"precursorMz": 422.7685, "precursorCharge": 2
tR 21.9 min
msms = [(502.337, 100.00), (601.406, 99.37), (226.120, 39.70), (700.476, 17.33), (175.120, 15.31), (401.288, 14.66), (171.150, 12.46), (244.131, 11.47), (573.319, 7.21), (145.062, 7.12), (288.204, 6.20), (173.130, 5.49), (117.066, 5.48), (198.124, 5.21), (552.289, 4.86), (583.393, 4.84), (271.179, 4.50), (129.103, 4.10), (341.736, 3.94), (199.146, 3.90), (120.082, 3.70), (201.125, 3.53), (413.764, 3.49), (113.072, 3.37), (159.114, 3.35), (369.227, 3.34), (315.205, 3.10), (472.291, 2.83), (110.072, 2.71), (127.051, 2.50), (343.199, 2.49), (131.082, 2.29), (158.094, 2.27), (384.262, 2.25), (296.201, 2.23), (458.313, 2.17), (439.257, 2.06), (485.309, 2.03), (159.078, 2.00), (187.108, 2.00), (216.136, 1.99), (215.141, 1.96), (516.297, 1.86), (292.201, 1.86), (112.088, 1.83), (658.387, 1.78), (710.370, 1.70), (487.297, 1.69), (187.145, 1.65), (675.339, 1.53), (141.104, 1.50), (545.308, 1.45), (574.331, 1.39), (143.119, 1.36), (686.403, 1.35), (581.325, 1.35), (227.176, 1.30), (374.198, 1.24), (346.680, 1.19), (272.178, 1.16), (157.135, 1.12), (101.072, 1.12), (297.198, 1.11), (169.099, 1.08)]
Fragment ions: 112.088 = immonium R-NH3; 117.066 = a2; 127.051 = b2-H2O; 145.062 = b2; 158.094 = y1-NH3; 159.114 = internal-SV-CO; 169.099 = internal-SV-H2O; 171.150 = internal-VV-CO; 173.130 = internal-VT-CO; 175.120 = y1; 187.108 = internal-SV; 187.145 = internal-TL-CO; 199.146 = internal-VV; 201.125 = internal-VT; 215.141 = internal-TL; 216.136 = a3; 226.120 = b3-H2O; 227.176 = internal-LL; 244.131 = b3; 271.179 = y2-NH3; 288.204 = y2; 292.201 = y5-H2O 2+; 315.205 = a4; 341.736 = y6-H2O 2+; 343.199 = b4; 384.262 = y3-NH3; 401.288 = y3; 413.764 = parent-H2O 2+; 485.309 = y4-NH3; 502.337 = y4; 583.393 = y5-H2O; 601.406 = y5; 700.476 = y6
Interpretation: GSVVTLLR
ID confidence: 0.99
Other contenders: nothing close
Modifications: none
Elemental formula: C37H69N11O11
Bonds covered: 6 of 7
Source protein: Bacterial capsule synthesis protein PGA_cap YfkN (DEACI_0585, A0A8S0WNU7)
Taxon: Acididesulfobacillus acetoxydans
Precursor neutral mass: 843.522 Da
Stretches of unproven order: G1-S2

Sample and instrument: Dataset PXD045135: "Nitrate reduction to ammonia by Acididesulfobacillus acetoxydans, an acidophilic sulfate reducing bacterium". Origin (species): Acididesulfobacillus acetoxydans. The sample: strain: DSM 29876; material: cells; medium: anoxic basal medium with glycerol and yeast extract; time: mid-exponential phase; treatment: sulfate as electron acceptor (20 mM sulfate). The protease used was trypsin. Spectra were acquired by HCD fragmentation; the instrument was Orbitrap Exploris 480.